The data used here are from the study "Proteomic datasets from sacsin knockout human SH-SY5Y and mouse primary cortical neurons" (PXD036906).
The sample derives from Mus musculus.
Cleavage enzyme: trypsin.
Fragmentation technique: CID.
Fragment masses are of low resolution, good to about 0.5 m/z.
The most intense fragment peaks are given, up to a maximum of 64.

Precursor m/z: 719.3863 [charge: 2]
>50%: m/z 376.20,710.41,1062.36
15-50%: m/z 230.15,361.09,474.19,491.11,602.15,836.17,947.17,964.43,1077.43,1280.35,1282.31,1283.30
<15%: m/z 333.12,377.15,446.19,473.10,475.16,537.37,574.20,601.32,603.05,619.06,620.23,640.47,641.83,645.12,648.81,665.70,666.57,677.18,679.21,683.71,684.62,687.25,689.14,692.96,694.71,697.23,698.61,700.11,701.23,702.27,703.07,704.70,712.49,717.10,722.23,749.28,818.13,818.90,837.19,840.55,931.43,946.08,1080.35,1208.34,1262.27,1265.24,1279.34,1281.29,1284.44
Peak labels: 333.12 (a1) | 361.09 (b1) | 376.20 (y1) | 377.15 (y1 M+1) | 446.19 (a2) | 473.10 (y2-H2O) | 474.19 (b2) | 475.16 (b2 M+1) | 491.11 (y2) | 574.20 (a3) | 602.15 (b3) | 603.05 (b3 M+1) | 620.23 (y3) | 700.11 (b4-NH3) | 710.41 (precursor-H2O++) | 717.10 (b4) | 836.17 (y5) | 837.19 (y5 M+1) | 947.17 (b6) | 964.43 (y6) | 1062.36 (b7) | 1077.43 (y7)
Suggested sequence: [TMT6plex]-MLQDTEDK[TMT6plex] [firm]
Modified residues: a TMT 6/10/11-plex tag on the N-terminus and a TMT 6/10/11-plex tag on K8
Formula: C55[13C]8H106N12[15N]2O21S
Cleavages seen: 7 of 7
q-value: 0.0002